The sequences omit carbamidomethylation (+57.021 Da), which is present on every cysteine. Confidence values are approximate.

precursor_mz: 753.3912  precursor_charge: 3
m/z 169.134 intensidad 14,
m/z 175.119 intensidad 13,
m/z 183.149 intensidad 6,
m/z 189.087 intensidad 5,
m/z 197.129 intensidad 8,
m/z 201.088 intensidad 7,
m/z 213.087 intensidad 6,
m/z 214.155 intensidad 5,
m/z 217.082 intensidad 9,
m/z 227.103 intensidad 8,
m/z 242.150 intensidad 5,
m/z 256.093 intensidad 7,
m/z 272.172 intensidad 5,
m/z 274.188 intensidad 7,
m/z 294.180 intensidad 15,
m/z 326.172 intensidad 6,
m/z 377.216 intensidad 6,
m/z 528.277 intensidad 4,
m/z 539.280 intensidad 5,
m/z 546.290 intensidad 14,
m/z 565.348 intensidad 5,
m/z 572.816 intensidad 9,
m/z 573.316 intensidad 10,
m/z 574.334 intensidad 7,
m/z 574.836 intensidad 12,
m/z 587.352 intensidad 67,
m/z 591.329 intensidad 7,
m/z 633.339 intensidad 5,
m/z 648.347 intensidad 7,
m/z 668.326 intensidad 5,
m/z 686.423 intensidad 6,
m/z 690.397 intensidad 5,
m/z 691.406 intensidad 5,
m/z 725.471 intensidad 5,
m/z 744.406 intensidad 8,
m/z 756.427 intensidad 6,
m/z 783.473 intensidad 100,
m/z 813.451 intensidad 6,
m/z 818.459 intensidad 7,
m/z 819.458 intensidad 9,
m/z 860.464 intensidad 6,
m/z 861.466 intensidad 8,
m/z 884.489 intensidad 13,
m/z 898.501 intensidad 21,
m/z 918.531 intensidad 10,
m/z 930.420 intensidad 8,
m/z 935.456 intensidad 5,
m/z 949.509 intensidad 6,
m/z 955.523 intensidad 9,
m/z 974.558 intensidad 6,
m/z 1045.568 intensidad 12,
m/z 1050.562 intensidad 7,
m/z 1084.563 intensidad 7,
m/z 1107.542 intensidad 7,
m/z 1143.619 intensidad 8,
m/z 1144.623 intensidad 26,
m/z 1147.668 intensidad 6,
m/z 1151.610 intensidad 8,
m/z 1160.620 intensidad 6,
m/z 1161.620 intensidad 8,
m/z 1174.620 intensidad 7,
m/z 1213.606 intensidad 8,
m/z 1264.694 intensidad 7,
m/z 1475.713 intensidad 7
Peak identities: 175.119 y1, 377.216 y3, 587.352 y5, 294.180 y5 2+, 686.423 y6, 783.473 y7, 898.501 y8, 1045.568 y9, 1174.620 y10, 546.290 b6, 756.427 b8, 813.451 b9, 884.489 b10, 955.523 b11, 1084.563 b12, 1213.606 b13, 1475.713 b15, 528.277 b6-H2O, 169.134 int(PV-CO), 189.087 int(TS), 197.129 int(PV), 201.088 int(AE), 213.087 int(DP), 242.150 int(LGA), 539.280 int(PLGAAE)
Putative peptide: TKTSGAPLGAAEEFDPVPLTTR
How sure: 0.99
PTMs: none | Elemental formula: C99H160N26O34 | Calculated monoisotopic mass: 2257.1590 Da | Error: -3.2 ppm | Intensity explained: 56% | Bonds covered: 13 of 21 | Protein: Deferrochelatase (FRAAL1401, Q0RQW3) | Taxon: Frankia alni | Measured neutral mass: 2257.152 Da | Residues whose order the peaks leave open: T1-A6, P7-L8, P18-L19
Looks chimeric with: DTGSPEVQVAMLTR, charge 2, m/z 752.38; its peaks: 217.082 b2, 591.329 y5, 690.397 y6, 818.459 y7, 1143.619 y10

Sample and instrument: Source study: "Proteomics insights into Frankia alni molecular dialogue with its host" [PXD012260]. Derived from Frankia alni ACN14a. Conditions of this sample: strain: ACN14a. The protease here was trypsin. Acquisition instrument: Q Exactive.